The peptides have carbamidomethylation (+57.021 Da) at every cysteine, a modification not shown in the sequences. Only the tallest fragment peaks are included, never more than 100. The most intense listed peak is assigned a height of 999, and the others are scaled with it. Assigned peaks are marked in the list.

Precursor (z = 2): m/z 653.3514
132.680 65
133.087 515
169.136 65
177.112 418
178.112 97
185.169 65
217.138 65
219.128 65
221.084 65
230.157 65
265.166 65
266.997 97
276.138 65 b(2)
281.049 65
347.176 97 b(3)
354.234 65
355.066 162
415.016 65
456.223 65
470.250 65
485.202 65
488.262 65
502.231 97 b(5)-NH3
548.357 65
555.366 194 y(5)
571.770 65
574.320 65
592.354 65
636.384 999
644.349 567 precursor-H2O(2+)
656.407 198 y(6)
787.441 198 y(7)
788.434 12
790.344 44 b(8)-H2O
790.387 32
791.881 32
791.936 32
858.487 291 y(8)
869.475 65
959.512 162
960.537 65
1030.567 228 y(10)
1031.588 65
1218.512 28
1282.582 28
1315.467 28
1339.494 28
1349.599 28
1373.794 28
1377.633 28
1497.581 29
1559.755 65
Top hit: QFATAMTGPLIR
Est. probability: 0.99
Lower-ranked matches: none close
Chemical formula: C58H96N16O16S

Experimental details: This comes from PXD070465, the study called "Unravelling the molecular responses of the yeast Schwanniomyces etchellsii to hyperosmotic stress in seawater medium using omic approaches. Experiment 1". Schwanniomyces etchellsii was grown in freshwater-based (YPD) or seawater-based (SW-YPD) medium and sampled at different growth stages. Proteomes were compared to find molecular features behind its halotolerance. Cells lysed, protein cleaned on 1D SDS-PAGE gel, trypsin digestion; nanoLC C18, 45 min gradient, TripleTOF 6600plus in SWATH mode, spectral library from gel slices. The sample: organism: Schwanniomyces etchellsii; strain: CECT 11406; material: yeast cells. Proteolysis was carried out with trypsin. Recorded on TripleTOF 6600+.